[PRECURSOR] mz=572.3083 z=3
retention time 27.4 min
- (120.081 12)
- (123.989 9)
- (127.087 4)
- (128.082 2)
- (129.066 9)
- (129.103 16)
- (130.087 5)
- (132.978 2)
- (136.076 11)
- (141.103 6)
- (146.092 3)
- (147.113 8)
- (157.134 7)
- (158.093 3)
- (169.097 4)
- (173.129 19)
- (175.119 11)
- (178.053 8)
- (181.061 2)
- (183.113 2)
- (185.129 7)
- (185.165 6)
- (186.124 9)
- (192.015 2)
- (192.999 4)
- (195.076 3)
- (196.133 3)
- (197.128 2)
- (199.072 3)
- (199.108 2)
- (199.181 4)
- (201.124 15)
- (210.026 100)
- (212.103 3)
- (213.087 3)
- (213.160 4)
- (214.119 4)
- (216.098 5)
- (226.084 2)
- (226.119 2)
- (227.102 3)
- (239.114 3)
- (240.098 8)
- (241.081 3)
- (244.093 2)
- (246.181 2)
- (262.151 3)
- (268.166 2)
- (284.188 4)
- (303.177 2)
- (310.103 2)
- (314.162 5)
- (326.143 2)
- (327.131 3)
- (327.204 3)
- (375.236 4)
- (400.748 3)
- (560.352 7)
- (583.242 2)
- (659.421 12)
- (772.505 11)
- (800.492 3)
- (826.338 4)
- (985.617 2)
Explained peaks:
y1-NH3 158.093
y1 175.119
b2-H2O 239.114
b2-NH3 240.098
y2 262.151
b3-H2O 326.143
b3-NH3 327.131
y3 375.236
y4 560.352
b5-H2O 583.242
y5 659.421
y6 772.505
b7-H2O 826.338
y8 985.617
Top hit: QQSQEENVIVK(cam)LSR (prob. 90%)
Modifications: carbamidomethylation on K11 | Elemental formula: C71H123N23O26 | Calculated monoisotopic mass: 1713.9010 Da | Error: +1.2 ppm | Matched intensity: 18% | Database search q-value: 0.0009 | Measured neutral mass: 1713.903 Da

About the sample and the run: Protein digestion was performed with trypsin. Fragmentation = HCD.